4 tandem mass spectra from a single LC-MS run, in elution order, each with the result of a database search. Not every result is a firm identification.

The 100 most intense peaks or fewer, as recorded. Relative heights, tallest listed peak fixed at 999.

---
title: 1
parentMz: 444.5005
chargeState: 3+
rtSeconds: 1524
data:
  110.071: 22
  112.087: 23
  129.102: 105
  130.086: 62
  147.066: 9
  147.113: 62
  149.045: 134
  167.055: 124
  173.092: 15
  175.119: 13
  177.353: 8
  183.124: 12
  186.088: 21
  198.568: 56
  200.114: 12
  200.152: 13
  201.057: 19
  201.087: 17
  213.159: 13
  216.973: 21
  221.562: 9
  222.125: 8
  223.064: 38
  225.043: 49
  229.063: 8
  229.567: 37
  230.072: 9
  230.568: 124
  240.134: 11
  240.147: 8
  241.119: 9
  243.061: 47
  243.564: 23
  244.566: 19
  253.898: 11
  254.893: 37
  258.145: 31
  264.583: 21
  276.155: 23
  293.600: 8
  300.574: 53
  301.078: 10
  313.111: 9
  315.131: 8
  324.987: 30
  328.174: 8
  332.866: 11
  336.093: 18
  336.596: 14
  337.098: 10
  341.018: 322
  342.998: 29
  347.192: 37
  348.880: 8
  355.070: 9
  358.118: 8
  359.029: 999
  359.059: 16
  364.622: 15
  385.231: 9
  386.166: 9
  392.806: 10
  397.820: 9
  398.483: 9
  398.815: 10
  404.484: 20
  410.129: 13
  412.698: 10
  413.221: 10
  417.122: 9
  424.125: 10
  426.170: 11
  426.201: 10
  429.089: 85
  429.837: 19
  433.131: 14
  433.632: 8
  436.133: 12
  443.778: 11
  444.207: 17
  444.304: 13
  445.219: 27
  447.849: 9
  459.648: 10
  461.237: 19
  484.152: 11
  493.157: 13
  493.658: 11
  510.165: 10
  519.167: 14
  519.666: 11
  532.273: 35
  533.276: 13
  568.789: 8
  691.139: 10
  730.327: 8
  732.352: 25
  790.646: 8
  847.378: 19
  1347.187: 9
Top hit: none found

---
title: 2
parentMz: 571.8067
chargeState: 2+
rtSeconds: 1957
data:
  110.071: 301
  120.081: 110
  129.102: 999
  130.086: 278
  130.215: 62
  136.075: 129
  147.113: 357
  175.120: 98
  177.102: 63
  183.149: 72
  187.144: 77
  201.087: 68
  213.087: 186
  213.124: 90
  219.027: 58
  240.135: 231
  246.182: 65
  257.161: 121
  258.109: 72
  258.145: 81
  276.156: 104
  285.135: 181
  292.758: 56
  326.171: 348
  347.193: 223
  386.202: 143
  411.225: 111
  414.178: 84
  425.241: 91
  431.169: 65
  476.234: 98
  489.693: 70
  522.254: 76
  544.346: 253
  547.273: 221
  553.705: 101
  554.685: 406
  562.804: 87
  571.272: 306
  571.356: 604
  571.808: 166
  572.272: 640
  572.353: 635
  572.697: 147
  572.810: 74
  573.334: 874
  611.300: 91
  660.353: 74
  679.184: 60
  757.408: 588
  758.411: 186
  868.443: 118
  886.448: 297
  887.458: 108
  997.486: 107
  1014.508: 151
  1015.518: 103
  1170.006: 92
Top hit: KQEPIAEAEK [99%]
Mods: none
Formula: C49H83N13O18
Monoisotopic mass: 1141.5979 Da
Explained intensity: 44%
Peak annotations:
129.102,y1-H2O
130.086,y1-NH3
147.113,y1
201.087,AE internal
240.135,b2-NH3
257.161,b2
258.109,QE internal
258.145,y2-H2O
276.156,y2
347.193,y3
386.202,b3
411.225,EPIA internal
476.234,y4
547.273,y5
562.804,p-H2O++
571.808,p++
611.300,PIAEAE internal
660.353,y6
757.408,y7
758.411,y7 isotope
868.443,y8-H2O
886.448,y8
887.458,y8 isotope
997.486,y9-NH3
1014.508,y9
1015.518,y9 isotope

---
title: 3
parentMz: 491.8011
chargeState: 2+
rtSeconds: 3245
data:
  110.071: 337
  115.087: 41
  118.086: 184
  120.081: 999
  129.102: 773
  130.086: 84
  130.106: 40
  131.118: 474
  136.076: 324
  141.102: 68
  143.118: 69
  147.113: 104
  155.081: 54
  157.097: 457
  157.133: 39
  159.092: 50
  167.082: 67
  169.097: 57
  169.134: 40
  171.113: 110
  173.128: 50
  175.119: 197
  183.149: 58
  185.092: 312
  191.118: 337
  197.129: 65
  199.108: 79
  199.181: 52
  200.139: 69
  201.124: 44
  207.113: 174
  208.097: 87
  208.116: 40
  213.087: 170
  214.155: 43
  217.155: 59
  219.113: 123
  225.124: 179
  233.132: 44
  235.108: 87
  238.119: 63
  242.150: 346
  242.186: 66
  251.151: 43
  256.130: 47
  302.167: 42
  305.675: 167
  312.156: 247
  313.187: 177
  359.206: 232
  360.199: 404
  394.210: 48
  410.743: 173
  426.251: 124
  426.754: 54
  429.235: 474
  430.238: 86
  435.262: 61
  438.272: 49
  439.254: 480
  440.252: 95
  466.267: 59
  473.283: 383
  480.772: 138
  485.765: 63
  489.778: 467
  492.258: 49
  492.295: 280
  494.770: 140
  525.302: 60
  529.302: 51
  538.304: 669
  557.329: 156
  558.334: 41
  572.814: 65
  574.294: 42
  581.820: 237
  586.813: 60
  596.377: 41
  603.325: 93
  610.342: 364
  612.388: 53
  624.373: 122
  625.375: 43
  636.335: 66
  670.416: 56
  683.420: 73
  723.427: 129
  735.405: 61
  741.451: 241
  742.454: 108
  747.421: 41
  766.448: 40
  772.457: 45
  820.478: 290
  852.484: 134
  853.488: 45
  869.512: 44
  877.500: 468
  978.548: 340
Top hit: LQALKPDVV [99%]
Mods: none
Formula: C45H79N11O13
Monoisotopic mass: 981.5859 Da
Explained intensity: 17%
Peak annotations:
118.086,y1
214.155,a2
217.155,y2
225.124,b2-NH3
242.150,b2
313.187,b3
426.251,y8-H2O++
426.754,y8-H2O++ isotope
429.235,y4
430.238,y4 isotope
435.262,y8++
557.329,y5
558.334,y5 isotope
670.416,y6
741.451,y7
742.454,y7 isotope
766.448,b7
852.484,y8-NH3
853.488,y8-NH3 isotope
869.512,y8

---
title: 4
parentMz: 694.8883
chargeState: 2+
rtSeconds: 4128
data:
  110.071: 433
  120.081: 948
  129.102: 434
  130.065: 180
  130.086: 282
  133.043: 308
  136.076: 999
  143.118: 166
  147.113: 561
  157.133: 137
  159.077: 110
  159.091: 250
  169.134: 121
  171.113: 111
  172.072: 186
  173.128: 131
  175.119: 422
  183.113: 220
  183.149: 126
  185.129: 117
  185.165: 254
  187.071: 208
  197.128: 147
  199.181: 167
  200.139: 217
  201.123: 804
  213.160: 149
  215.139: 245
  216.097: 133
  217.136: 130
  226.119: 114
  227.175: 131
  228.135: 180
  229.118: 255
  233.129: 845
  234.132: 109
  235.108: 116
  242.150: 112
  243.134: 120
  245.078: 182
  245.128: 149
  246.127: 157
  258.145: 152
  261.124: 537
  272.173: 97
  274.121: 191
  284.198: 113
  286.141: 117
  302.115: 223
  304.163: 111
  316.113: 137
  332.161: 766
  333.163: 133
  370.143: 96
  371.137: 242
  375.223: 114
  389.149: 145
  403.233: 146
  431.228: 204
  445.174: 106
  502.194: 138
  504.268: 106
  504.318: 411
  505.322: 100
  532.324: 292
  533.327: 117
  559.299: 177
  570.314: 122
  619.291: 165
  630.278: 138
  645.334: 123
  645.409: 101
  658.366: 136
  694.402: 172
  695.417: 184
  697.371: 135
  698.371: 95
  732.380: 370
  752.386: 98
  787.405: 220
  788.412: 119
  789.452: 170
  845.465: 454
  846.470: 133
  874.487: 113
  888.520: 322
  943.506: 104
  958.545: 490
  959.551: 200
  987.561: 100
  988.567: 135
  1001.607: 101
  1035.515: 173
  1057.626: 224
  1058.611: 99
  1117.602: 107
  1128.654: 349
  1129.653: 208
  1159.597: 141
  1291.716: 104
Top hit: PYAVILLDEVEK [99%]
Mods: none
Formula: C65H105N13O20
Monoisotopic mass: 1387.7599 Da
Explained intensity: 38%
Peak annotations:
129.102,y1-H2O
130.086,y1-NH3
136.076,imm Y
147.113,y1
233.129,a2
234.132,a2 isotope
258.145,y2-H2O
261.124,b2
284.198,AVI internal
304.163,a3
332.161,b3
333.163,b3 isotope
375.223,y3
403.233,a4
431.228,b4
504.268,y4
619.291,y5
732.380,y6
845.465,y7
846.470,y7 isotope
958.545,y8
959.551,y8 isotope
1057.626,y9
1128.654,y10
1129.653,y10 isotope
1291.716,y11

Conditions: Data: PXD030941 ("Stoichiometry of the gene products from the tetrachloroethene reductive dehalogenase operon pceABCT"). Taxon: Dehalobacter restrictus. Digestion was done with trypsin. Fragmentation: HCD; instrument: Orbitrap Exploris 480.